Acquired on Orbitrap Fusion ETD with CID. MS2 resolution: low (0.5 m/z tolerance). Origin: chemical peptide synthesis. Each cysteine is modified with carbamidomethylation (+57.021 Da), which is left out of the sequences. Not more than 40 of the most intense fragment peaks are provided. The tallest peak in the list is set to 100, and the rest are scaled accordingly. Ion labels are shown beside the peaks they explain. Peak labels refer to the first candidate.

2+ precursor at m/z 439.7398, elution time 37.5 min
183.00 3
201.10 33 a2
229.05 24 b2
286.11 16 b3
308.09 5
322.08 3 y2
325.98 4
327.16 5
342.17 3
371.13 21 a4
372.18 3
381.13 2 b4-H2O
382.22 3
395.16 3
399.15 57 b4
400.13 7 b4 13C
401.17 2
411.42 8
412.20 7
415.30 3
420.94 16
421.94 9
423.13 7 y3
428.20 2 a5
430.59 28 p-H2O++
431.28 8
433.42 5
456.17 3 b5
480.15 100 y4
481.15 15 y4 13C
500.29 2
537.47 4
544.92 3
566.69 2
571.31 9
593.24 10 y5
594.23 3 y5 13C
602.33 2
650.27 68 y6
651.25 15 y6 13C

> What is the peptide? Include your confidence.
DLGIGTFR 0.99

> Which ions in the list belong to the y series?
y2, y3, y4, y5 and y6.

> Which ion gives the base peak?
That peak, m/z 480.15, is y4: the last 4 residues (GTFR), charge 1+.

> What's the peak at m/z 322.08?
m/z 322.08 is assigned as y2, that is, the last 2 residues (FR), charge 1+.

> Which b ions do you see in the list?
b2, b3, b4 and b5.